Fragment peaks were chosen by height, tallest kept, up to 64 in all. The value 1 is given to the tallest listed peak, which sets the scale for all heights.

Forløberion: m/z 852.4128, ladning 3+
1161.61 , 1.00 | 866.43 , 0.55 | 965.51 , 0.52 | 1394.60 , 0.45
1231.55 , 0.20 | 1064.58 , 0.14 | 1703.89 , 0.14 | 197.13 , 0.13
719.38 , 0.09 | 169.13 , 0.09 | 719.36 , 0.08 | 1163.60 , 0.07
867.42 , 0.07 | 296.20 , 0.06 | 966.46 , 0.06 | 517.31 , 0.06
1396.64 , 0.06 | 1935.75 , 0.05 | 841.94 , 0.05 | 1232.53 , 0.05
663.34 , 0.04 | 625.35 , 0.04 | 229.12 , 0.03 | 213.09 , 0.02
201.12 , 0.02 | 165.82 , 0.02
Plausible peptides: {"DIIETM[+15.9949]HNFGGYPVVFSDTAGLR": "90%"}
PTMs: oxidation on M6; Formula: C114H171N29O36S; Theoretical neutral mass: 2554.2162 Da; Share of listed intensity explained: 82%; Cleavages seen: 8 of 22; Organism: Drosophila melanogaster; Order not shown by the fragments: D1-I2, I3-G11, S17-D18, T19-R23
Matched peaks: 517.31 y5+ | 719.36 y7+ | 866.43 y8+ | 965.51 y9+ | 1064.58 y10+ | 1161.61 y11+ | 229.12 b2+ | 1231.55 b11+ | 1394.60 b12+ | 201.12 a2+ | 169.13 int. PV-CO | 197.13 int. PV | 296.20 int. PVV

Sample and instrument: Sample organism: Drosophila melanogaster. Experimental condition: strain: S2 cells; material: nuclear extract; extract: immunoprecipitation eluate. Enzymatic digestion was performed using trypsin. MS instrument: Orbitrap Fusion Lumos.